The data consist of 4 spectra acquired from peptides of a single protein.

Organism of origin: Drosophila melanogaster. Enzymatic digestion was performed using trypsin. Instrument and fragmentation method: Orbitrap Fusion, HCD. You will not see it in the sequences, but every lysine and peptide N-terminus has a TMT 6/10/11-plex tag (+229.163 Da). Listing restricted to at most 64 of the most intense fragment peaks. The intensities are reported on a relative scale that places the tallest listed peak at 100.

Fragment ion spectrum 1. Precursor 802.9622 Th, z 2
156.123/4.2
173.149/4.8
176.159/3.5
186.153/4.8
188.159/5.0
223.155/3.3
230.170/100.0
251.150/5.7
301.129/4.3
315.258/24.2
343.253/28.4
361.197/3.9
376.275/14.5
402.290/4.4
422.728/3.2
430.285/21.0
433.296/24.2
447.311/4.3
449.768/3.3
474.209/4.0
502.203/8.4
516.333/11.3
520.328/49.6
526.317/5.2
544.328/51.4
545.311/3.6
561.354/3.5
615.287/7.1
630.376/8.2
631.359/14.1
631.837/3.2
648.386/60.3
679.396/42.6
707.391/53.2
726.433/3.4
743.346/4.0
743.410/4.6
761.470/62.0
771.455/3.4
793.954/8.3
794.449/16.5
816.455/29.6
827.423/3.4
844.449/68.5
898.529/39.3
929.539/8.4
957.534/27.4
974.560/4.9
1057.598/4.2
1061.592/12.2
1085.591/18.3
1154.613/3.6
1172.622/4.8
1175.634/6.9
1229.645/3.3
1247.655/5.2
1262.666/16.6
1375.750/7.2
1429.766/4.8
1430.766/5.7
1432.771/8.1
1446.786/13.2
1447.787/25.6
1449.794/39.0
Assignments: internal HL-CO (223.155), intact tag (230.170), internal HL (251.150), internal YH (301.129), a1 (315.258), b1 (343.253), y1 (376.275), a2 (402.290), b5(2+) (422.728), b2 (430.285), y2 (433.296), y6(2+) (449.768), internal SNYH (502.203), a3 (516.333), y3 (520.328), b3-H2O (526.317), b3 (544.328), y4-H2O (630.376), y4-NH3 (631.359), y9(2+) (631.837), y4 (648.386), a4 (679.396), b4 (707.391), y5 (761.470), parent-H2O(2+) (793.954), parent-NH3(2+) (794.449), a5 (816.455), b5-NH3 (827.423), b5 (844.449), y6 (898.529), a6 (929.539), b6 (957.534), a7 (1057.598), y7 (1061.592), b7 (1085.591), b8-H2O (1154.613), b8 (1172.622), y8 (1175.634), b9 (1229.645), y9 (1262.666)
Proposed peptide: LSNYHLQSGK
Certainty: 99%

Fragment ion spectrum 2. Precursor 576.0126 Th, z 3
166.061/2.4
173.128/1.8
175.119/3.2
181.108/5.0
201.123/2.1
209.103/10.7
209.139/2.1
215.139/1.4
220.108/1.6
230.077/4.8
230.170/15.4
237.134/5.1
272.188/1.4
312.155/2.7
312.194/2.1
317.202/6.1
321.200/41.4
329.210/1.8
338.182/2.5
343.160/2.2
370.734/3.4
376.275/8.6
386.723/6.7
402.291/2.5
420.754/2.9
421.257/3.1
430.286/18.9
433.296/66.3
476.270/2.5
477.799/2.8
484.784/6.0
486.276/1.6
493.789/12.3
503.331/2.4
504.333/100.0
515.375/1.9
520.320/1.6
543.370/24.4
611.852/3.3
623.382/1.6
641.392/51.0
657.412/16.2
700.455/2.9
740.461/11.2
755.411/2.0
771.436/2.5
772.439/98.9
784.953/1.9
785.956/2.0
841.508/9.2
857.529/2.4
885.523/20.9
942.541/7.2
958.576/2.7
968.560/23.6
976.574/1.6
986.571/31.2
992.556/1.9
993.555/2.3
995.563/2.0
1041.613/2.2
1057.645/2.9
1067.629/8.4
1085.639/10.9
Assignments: internal TV-CO (173.128), internal HA-CO (181.108), internal TV (201.123), internal HA (209.103), internal VH-CO (209.139), internal IT (215.139), internal ND (230.077), intact tag (230.170), internal VH (237.134), b1 (317.202), y4(2+) (321.200), internal TVH (338.182), internal LND (343.160), y5(2+) (370.734), y1 (376.275), a2 (402.291), y6(2+) (421.257), b2 (430.286), y2 (433.296), y7(2+) (477.799), y3 (504.333), a3 (515.375), b3 (543.370), b9(2+) (611.852), y4-H2O (623.382), y4 (641.392), b4 (657.412), y5 (740.461), b5-NH3 (755.411), b5 (772.439), y6 (841.508), a6 (857.529), b6 (885.523), a7 (958.576), b7-H2O (968.560), b7 (986.571), a8 (1057.645), b8-H2O (1067.629), b8 (1085.639)
Proposed peptide: SLLNDITVHAGK
Certainty: 99%

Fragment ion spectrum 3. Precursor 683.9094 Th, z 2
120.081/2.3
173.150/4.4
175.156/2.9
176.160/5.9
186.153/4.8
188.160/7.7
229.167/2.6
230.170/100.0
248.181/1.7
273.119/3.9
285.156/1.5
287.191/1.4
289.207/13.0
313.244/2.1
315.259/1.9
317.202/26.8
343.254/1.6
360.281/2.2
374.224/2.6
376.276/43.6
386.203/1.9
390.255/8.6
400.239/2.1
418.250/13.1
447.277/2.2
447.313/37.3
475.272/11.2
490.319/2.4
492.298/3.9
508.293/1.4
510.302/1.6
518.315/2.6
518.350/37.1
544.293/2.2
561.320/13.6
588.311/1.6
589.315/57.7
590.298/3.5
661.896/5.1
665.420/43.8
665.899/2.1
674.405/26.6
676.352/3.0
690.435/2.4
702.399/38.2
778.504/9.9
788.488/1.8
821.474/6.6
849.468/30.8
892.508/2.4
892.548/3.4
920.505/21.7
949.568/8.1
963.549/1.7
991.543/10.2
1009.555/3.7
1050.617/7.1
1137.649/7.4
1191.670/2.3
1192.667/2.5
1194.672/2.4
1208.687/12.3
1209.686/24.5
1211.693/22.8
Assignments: Imm-F (120.081), intact tag (230.170), internal TGN (273.119), internal GNI (285.156), a1 (289.207), b1 (317.202), y1 (376.276), internal TGNI (386.203), a2 (390.255), b2-H2O (400.239), b2 (418.250), a3 (447.277), y2 (447.313), b3 (475.272), y3 (518.350), a4 (561.320), b4 (589.315), y4 (665.420), a5 (674.405), b5 (702.399), y5 (778.504), a6 (821.474), b6 (849.468), a7 (892.508), y6 (892.548), b7 (920.505), y7 (949.568), a8 (963.549), b8 (991.543), y8 (1050.617)
Proposed peptide: STGNIFAAK
Certainty: 99%

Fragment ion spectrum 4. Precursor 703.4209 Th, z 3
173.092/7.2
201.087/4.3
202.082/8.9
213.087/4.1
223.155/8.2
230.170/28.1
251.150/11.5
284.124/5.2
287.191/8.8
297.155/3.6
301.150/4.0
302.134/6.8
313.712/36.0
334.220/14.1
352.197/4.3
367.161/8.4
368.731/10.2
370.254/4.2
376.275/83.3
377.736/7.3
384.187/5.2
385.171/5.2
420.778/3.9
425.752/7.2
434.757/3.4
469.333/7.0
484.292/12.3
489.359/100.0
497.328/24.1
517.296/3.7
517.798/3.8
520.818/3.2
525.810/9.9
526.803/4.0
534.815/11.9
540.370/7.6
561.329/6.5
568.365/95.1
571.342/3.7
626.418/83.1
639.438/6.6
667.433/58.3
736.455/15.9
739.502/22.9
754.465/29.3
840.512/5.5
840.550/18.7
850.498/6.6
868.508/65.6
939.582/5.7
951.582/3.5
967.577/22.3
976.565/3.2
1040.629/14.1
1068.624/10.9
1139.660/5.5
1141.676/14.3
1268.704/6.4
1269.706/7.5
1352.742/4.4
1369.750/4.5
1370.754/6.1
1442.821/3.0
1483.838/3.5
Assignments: internal TA (173.092), internal AE (201.087), internal SN (202.082), internal LH-CO (223.155), intact tag (230.170), internal LH (251.150), internal TAE-H2O (284.124), b1 (287.191), internal VSN (301.150), internal TAE (302.134), y3(2+) (313.712), internal TLH (352.197), y4(2+) (370.254), y1 (376.275), y5(2+) (420.778), a3 (469.333), y2 (489.359), b3 (497.328), y7(2+) (520.818), a4 (540.370), b4 (568.365), y8(2+) (571.342), y3 (626.418), a5 (639.438), b5 (667.433), b6-H2O (736.455), y4 (739.502), b6 (754.465), a7 (840.512), y5 (840.550), b7-H2O (850.498), b7 (868.508), a8 (939.582), y6-H2O (951.582), b8 (967.577), y7 (1040.629), b9 (1068.624), b10 (1139.660), y8 (1141.676), b11 (1268.704), b11 iso1 (1269.706), b12 (1369.750), b12 iso1 (1370.754)
Proposed peptide: GPLAVSNVTAETLHLK
Certainty: 99%

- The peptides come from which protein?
  Bent, isoform F (bt, D1YSG0).